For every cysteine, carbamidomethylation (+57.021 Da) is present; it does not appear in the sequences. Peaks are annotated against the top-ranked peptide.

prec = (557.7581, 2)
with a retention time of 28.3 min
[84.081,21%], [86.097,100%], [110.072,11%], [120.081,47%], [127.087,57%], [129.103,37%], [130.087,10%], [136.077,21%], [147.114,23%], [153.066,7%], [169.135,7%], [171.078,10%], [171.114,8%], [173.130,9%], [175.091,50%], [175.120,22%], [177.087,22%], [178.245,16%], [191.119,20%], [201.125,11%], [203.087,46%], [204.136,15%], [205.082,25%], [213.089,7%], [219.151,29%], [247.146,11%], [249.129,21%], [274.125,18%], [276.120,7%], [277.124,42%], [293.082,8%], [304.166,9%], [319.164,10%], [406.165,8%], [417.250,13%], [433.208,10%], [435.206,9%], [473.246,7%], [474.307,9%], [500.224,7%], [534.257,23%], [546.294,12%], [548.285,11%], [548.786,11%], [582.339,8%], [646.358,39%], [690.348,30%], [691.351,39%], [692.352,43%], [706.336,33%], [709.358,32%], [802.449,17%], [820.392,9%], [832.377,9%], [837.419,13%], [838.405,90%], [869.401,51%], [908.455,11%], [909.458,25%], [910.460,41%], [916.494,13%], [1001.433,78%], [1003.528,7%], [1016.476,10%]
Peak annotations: y1 +R at 175.12, y2 +E at 304.17, y3 +L at 417.25, y4 +E at 546.29, y5 +Y at 709.36, y6 +E at 838.41, y7 +M[+31.9898] at 1001.43, b2 +IM[+31.9898] at 277.12, b3 +E at 406.17, y5-H2O at 691.35, y6-H2O at 820.39, a2 at 249.13, immonium L/I at 86.10, immonium Y at 136.08
Putative peptide: IM[+31.9898]EYELER - 90%
Monoisotopic mass: 1113.5012 Da | Matched intensity: 34% | Cleavages seen: 7 of 7 | Order not fixed by the main ion series: none

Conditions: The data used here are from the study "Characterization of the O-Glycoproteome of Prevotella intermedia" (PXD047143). This sample is of Prevotella intermedia ATCC 25611 = DSM 20706 origin. Sample details: strain: ATCC 25611. Protease: trypsin. Instrument | Orbitrap Fusion Lumos.